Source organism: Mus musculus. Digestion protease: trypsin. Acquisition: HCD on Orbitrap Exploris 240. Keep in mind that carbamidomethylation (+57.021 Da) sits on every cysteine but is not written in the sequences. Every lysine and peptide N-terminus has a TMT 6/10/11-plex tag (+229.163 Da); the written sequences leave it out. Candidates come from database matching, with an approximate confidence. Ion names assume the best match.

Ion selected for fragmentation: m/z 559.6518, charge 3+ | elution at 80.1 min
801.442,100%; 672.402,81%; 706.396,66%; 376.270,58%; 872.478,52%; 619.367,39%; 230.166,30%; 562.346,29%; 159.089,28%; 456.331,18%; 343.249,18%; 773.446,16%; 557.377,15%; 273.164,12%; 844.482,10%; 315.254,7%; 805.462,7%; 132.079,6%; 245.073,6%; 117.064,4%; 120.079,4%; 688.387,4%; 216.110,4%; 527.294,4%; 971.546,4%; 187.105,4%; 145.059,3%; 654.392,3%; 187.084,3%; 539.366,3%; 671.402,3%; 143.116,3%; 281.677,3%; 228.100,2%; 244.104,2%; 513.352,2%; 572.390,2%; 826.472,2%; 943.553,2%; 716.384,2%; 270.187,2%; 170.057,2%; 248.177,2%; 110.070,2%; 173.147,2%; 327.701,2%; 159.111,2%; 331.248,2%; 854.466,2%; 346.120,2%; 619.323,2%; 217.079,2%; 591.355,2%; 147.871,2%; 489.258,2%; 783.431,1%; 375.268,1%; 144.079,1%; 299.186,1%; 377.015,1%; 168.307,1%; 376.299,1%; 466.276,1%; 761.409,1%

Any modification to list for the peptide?
No.

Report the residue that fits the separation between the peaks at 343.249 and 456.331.
Observed 113.082, residue mass 113.084, matched to leucine or isoleucine (L/I).

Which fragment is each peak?
y1 +K at 376.270; y2 +W at 562.346; y2(2+) at 281.677; y3 +G at 619.367; y4 +S at 706.396; y5 +V at 805.462; b1 +I at 343.249; b2 +L at 456.331; b3 +T at 557.377; b4 +D at 672.402; b5 +E at 801.442; b6 +A at 872.478; b7 +V at 971.546; y2-NH3(2+) at 273.164; y4-H2O at 688.387; b3-H2O at 539.366; b4-H2O at 654.392; b5-H2O at 783.431; b6-H2O at 854.466; a1 at 315.254; a5 at 773.446; a6 at 844.482; a7 at 943.553; SG-CO internal at 117.064; SG internal at 145.059; VS-CO internal at 159.111; VS internal at 187.105; GW-CO internal at 216.110; TD internal at 217.079; GW internal at 244.104; DE internal at 245.073; TDE internal at 346.120; imm(W) at 159.089; whole tag at 230.166

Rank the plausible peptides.
ILTDEAVSGWK (confidence 99%)

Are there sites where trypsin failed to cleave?
Missed cleavages: none.

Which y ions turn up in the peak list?
y1, y2, y3, y4 and y5.

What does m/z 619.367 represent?
The ion at m/z 619.367 is y3, corresponding to the last 3 residues (GWK), charge 1+.